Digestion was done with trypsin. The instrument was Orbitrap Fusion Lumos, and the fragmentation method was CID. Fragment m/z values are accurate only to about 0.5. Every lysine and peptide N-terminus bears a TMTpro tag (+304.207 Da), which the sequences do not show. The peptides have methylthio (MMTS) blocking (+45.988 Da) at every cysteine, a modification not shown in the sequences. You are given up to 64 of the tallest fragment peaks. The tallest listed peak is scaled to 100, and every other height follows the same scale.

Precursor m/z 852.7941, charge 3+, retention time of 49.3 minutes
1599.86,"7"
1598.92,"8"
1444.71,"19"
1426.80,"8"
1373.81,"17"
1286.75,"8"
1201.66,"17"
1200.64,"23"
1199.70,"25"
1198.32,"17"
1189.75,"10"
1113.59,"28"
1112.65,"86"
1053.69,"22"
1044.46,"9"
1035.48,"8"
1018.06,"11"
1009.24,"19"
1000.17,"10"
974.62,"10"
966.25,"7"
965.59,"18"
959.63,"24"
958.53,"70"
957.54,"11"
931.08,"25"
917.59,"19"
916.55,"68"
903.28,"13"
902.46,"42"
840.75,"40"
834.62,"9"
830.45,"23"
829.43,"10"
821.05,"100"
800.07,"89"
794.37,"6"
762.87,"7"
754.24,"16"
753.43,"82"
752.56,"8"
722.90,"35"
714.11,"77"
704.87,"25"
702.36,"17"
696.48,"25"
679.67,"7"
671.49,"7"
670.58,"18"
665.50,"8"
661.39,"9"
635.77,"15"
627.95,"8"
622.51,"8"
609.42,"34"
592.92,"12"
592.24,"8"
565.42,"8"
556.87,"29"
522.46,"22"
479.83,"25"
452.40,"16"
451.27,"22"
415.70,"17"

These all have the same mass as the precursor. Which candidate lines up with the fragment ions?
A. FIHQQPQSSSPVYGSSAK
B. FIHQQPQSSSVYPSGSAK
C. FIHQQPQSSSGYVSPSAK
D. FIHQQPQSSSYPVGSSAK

A, which is FIHQQPQSSSPVYGSSAK.

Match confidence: 0.99
Assignments: b4^2 415.70, y1 451.27, b5^2 479.83, y2 522.46, y8^2 556.87, b2 565.42, y3 609.42, b9-H2O^2 670.58, b9^2 679.67, y4 696.48, b3 702.36, b10-H2O^2 714.11, b10^2 722.90, y5 753.43, y5 isotope 754.24, y13^2 800.07, b12^2 821.05, b4 830.45, b13^2 902.46, y6 916.55, y6 isotope 917.59, b14^2 931.08, b5 958.53, b5 isotope 959.63, b15-H2O^2 965.59, b15^2 974.62, b16-H2O^2 1009.24, b16^2 1018.06, b17^2 1053.69, y8 1112.65, y8 isotope 1113.59, y9 1199.70, y9 isotope 1200.64, y10 1286.75, y11 1373.81, b10-H2O 1426.80, b10 1444.71, y13 1598.92, y13 isotope 1599.86